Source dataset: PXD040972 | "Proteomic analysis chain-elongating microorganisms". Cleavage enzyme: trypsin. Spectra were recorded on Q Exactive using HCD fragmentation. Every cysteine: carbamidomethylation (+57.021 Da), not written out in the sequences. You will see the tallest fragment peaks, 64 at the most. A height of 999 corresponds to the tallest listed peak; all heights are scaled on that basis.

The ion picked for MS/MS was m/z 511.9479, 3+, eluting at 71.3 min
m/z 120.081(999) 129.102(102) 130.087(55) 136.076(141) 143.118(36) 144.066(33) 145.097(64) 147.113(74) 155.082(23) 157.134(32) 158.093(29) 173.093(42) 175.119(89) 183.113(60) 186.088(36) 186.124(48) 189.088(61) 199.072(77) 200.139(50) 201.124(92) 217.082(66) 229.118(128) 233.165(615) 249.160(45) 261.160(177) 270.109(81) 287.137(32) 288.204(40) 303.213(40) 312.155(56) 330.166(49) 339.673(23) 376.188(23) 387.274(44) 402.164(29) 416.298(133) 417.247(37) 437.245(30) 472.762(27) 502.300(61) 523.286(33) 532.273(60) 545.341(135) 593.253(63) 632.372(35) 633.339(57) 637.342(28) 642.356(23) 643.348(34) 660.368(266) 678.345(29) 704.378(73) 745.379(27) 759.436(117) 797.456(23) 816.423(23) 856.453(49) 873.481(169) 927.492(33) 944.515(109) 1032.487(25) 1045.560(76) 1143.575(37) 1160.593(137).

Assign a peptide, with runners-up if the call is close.
LFIDTANVDEIRK [near certain]

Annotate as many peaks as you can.
147.113 is y1, 303.213 is y2, 416.298 is y3, 545.341 is y4, 660.368 is y5, 759.436 is y6, 873.481 is y7, 437.245 is y7++, 944.515 is y8, 472.762 is y8++, 1045.560 is y9, 523.286 is y9++, 1160.593 is y10, 637.342 is y11++, 261.160 is b2, 129.102 is y1-H2O, 130.087 is y1-NH3, 200.139 is y3-NH3++, 642.356 is y5-H2O, 927.492 is y8-NH3, 1143.575 is y10-NH3, 643.348 is b6-H2O, 856.453 is b8-H2O, 233.165 is a2, 145.097 is internal-TA-CO, 155.082 is internal-TA-H2O, 158.093 is internal-AN-CO, 173.093 is internal-TA, 186.088 is internal-AN, 189.088 is internal-DT-CO, 199.072 is internal-DT-H2O, 201.124 is internal-ID-CO, 217.082 is internal-DT, 229.118 is internal-ID, 287.137 is internal-TAN, 312.155 is internal-IDT-H2O, 330.166 is internal-IDT, 376.188 is internal-FID, 402.164 is internal-DTAN, 120.081 is Imm-F

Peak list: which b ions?
b2.

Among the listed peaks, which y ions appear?
y1, y2, y3, y4, y5, y6, y7, y8, y9, y10 and y11.

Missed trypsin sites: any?
Cleavage did not occur after R12; the total is 1.

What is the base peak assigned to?
The ion Imm-F accounts for m/z 120.081: the immonium ion of phenylalanine.